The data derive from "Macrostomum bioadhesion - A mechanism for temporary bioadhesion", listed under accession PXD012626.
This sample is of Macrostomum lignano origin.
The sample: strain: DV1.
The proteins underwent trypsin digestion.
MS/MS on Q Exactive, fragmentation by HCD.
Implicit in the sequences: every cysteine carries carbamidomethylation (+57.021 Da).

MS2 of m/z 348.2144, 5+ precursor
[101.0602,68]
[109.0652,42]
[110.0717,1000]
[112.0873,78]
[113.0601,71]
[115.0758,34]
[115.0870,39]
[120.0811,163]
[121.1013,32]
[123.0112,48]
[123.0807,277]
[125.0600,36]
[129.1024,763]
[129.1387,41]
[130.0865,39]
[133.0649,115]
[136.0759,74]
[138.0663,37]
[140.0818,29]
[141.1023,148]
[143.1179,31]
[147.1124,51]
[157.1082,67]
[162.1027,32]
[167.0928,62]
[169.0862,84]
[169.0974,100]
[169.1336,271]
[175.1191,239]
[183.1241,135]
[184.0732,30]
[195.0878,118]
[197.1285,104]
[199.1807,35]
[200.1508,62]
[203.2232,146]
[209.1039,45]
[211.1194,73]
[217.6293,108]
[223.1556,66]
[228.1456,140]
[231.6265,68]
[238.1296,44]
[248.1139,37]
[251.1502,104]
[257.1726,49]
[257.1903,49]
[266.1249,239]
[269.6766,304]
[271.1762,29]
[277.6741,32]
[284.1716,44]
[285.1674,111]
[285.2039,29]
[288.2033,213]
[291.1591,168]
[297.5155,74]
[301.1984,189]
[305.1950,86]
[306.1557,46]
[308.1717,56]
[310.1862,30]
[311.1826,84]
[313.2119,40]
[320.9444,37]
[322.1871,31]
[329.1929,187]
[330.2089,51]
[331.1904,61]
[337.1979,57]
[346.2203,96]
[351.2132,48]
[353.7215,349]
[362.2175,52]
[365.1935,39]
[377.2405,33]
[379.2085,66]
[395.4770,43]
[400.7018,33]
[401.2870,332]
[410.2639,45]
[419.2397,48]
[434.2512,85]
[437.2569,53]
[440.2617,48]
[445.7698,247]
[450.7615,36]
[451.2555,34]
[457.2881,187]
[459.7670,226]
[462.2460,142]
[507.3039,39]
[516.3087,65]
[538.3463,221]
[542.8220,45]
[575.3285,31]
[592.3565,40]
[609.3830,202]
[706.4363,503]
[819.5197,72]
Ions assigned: 110.0717: imm. H | 706.4363: y6 | 353.7215: y6^2 | 401.2870: y3 | 269.6766: y4^2 | 169.1336: internal-PV-CO | 175.1191: y1 | 266.1249: internal-AGH | 459.7670: b9^2 | 538.3463: y4 | 288.2033: y2 | 609.3830: y5 | 301.1984: a3 | 329.1929: b3 | 457.2881: b4 | 141.1023: internal-PA-CO | 462.2460: internal-PVAGH | 228.1456: b2 | 195.0878: internal-GH | 197.1285: internal-PV | 251.1502: internal-HL | 169.0974: internal-PA | 305.1950: y5^2 | 311.1826: b3-H2O | 112.0873: imm. R-NH3 | 211.1194: b2-NH3 | 819.5197: y7 | 157.1082: y1-H2O | 223.1556: internal-HL-CO | 379.2085: internal-AGHL | 516.3087: b10^2 | 167.0928: internal-GH-CO | 200.1508: a2 | 308.1717: internal-GHL | 362.2175: y10^3 | 440.2617: b4-NH3 | 419.2397: internal-HLPA | 306.1557: internal-PAH | 209.1039: internal-AH | 410.2639: y7^2 | 542.8220: y10^2 | 592.3565: y11^2 | 507.3039: y9^2 | 365.1935: internal-VAGH | 450.7615: b9-H2O^2 | 451.2555: b9-NH3^2 | 277.6741: b5^2 | 575.3285: internal-PVAGHL | 322.1871: internal-AHL | 271.1762: y2-NH3
Possible identities:
- RATKPVAGHLPAHLIR (very strong)
Mods: none
Molecular formula: C78H133N27O18
Error: +2.0 ppm
Intensity explained: 63%
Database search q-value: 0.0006
Taxon: Macrostomum lignano
Order taken from the database: R1-A2, G8-H9